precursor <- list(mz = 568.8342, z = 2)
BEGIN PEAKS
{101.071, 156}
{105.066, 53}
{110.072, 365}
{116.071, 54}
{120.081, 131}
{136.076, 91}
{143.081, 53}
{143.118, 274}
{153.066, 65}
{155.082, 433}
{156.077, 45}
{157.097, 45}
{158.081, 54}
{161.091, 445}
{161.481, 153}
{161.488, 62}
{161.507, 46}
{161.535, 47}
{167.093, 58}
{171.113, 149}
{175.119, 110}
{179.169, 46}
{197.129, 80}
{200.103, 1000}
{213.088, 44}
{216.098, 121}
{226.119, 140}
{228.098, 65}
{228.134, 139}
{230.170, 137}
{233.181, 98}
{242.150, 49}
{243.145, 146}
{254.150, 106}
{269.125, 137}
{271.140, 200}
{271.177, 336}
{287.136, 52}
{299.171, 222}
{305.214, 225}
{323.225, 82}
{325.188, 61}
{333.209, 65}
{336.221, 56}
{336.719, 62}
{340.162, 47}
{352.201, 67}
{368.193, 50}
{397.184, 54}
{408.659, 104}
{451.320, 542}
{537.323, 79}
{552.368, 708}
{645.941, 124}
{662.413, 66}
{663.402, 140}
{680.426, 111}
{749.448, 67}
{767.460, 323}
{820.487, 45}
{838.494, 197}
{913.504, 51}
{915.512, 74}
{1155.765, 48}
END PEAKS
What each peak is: 200.103 is b3, 552.368 is y2, 451.320 is y1, 271.177 is a4, 767.460 is y4, 305.214 is tag ion, 299.171 is b4, 838.494 is y5, 101.071 is a2, 663.402 is y3-17, 228.134 is internal GAV, 269.125 is internal ASQ-18, 680.426 is y3, 352.201 is b5-18, 749.448 is y4-18, 662.413 is y3-18, 287.136 is internal ASQ, 242.150 is internal AVA, 820.487 is y5-18
What it could be: {"AGAVASQTK(tmtpro)": "99%"}
Molecular formula: C42[13C]7H86N12[15N]2O16
Precursor mass error: +1.5 ppm
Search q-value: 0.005

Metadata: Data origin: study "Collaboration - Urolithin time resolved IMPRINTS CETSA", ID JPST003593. The sample analysed here came from Homo sapiens. Experimental condition: strain: HEK293; material: cells; fraction: 2. The protease here was trypsin. Instrument: Q Exactive (fragmentation by HCD).